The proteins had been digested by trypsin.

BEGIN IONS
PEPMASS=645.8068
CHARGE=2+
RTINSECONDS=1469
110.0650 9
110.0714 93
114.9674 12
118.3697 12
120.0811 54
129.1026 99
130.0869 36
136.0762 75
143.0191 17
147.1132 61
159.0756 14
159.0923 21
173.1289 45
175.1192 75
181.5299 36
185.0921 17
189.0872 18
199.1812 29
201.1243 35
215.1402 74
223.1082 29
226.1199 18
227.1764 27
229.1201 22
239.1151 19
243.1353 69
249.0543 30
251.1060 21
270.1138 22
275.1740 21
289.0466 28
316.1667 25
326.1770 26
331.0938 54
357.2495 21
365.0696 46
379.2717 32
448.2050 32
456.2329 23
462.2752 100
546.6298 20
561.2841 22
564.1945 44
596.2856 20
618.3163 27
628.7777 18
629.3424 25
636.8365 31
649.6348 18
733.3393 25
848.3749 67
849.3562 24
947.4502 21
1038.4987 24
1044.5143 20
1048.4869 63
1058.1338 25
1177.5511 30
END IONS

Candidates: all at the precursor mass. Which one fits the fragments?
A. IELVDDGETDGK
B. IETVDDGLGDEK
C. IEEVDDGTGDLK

Option B.

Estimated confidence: 0.99
Peak assignments: 129.10 y1-H2O | 130.09 y1-NH3 | 147.11 y1 | 215.14 a2 | 243.14 b2 | 326.18 b3-H2O | 448.21 y4 | 561.28 y5 | 618.32 y6 | 733.34 y7 | 848.37 y8 | 947.45 y9 | 1048.49 y10